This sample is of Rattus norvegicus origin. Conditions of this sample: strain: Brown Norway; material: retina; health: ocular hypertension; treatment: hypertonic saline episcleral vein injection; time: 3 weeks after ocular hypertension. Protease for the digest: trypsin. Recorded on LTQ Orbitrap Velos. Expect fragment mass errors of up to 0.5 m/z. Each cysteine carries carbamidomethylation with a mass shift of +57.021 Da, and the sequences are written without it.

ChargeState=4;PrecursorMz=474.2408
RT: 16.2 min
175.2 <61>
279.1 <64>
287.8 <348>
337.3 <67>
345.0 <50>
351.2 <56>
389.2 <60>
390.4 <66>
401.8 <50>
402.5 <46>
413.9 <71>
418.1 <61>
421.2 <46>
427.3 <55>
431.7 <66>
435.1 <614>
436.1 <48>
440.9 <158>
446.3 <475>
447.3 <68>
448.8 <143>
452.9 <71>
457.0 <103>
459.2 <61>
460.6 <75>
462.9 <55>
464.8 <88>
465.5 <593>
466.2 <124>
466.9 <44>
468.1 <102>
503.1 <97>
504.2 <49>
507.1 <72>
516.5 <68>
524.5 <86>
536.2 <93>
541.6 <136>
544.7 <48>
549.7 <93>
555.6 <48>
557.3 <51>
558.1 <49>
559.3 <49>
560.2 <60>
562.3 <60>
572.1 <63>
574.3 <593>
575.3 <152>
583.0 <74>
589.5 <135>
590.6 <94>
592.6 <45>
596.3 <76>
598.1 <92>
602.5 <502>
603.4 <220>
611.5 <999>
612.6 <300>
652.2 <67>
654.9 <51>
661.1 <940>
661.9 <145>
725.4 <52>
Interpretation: TRENAEKFASSVQGDVR
Est. probability: 99%
Also possible: none in contention
Modified residues: none
Explained intensity: 51%
Protein: Ketimine reductase mu-crystallin (Crym, Q9QYU4)
Position in protein: 169-185
Taxon: Rattus norvegicus
Fragment matches: [(175.2, "y1"), (287.8, "y5++"), (389.2, "y3"), (446.3, "y4"), (447.3, "y4 isotope"), (465.5, "y13+++"), (524.5, "b9++ or y10-H2O++"), (572.1, "b5"), (574.3, "y5"), (575.3, "y5 isotope"), (602.5, "b11-H2O++"), (611.5, "b11++"), (661.1, "b12++")]